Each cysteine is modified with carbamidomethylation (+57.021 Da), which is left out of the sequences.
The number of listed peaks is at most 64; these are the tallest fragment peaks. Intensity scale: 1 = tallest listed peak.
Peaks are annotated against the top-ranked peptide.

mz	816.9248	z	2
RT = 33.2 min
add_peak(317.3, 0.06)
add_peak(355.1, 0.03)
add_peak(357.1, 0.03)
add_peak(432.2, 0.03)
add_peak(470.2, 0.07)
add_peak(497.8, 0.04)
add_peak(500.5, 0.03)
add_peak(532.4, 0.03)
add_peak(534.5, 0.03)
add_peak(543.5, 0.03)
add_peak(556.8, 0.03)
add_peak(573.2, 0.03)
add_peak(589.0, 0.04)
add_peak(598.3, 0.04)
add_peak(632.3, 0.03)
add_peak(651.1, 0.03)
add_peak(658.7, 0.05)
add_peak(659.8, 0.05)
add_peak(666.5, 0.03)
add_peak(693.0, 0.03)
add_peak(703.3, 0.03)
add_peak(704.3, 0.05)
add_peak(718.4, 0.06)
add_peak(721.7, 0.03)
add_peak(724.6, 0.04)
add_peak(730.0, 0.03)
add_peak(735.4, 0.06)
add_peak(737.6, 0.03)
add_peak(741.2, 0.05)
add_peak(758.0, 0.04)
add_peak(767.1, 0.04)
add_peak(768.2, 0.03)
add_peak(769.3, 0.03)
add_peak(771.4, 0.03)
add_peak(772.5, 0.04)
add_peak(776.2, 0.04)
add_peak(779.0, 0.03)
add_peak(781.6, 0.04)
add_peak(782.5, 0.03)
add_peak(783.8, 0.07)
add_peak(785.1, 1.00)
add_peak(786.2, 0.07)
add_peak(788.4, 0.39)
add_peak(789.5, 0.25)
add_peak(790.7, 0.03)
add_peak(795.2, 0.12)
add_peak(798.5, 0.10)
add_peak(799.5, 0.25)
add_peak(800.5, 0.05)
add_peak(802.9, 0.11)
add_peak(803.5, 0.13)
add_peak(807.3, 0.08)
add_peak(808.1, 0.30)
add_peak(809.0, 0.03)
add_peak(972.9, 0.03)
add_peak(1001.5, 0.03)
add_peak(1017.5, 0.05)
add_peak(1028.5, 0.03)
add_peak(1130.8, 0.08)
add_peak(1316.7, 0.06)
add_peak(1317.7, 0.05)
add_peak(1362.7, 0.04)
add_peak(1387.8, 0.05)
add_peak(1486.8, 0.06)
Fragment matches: 317.3 -> y3, 432.2 -> y4, 808.1 -> prec-H2O++, 1130.8 -> b10, 1316.7 -> b12, 1317.7 -> b12 isotope, 1486.8 -> b14
Candidate peptides:
1) RALEQGM[Oxidation]NTLADAVK: 0.99
Modifications: oxidation on M7; Elemental formula: C67H117N21O24S; Error: +3.0 ppm; Backbone bonds with an ion: 4 of 14; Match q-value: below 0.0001; Source protein: Chaperonin GroEL (groEL, U1F8I4); Organism: Cutibacterium granulosum; Measured neutral mass: 1631.835 Da

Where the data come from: The sample comes from Cutibacterium granulosum DSM 20700. Protease used: trypsin. Precursors were fragmented using CID; instrument: Orbitrap Fusion Lumos. The fragment scans are low resolution (about ±0.5 m/z).